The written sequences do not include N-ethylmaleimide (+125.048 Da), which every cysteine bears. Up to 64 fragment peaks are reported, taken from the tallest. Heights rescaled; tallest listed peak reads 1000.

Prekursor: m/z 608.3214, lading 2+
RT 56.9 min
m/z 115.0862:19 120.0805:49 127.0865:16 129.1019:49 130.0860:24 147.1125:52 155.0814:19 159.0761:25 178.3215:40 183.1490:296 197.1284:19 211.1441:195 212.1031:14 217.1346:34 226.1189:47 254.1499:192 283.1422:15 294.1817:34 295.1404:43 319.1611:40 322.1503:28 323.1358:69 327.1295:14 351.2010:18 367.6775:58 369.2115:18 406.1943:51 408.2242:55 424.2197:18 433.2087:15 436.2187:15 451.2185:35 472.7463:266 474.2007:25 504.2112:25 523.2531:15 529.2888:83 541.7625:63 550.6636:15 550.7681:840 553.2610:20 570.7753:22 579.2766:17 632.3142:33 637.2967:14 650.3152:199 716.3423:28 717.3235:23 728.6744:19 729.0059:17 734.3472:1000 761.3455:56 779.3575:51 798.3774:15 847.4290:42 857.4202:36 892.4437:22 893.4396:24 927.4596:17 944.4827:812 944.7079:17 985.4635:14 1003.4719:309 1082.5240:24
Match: ASIPIPNDFNK (very high, 99%)
PTMs: none
Molecular formula: C55H86N14O17
Calculated monoisotopic mass: 1214.6295 Da
Matched intensity: 59%
Cleavages seen: 8 of 10
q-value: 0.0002
Precursor neutral mass: 1214.628 Da
Peak identities: 147.1125 (y1), 408.2242 (y3), 523.2531 (y4), 637.2967 (y5), 734.3472 (y6), 367.6775 (y6++), 847.4290 (y7), 424.2197 (y7++), 944.4827 (y8), 472.7463 (y8++), 529.2888 (y9++), 159.0761 (b2), 369.2115 (b4), 129.1019 (y1-H2O), 130.0860 (y1-NH3), 716.3423 (y6-H2O), 717.3235 (y6-NH3), 927.4596 (y8-NH3), 254.1499 (b3-H2O), 351.2010 (b4-H2O), 183.1490 (internal-IP-CO), 211.1441 (internal-IP), 212.1031 (internal-PN), 327.1295 (internal-PND), 474.2007 (internal-PNDF), 120.0805 (imm F)

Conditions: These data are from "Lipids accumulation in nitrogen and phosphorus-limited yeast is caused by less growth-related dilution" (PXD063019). Species listed for the study: Yarrowia lipolytica and Rhodotorula toruloides. Conditions of this sample: strain: IFO0880; material: cells; method: label-free data-dependent acquisition, Orbitrap Fusion Lumos. Proteolysis: trypsin. MS/MS fragmentation: HCD.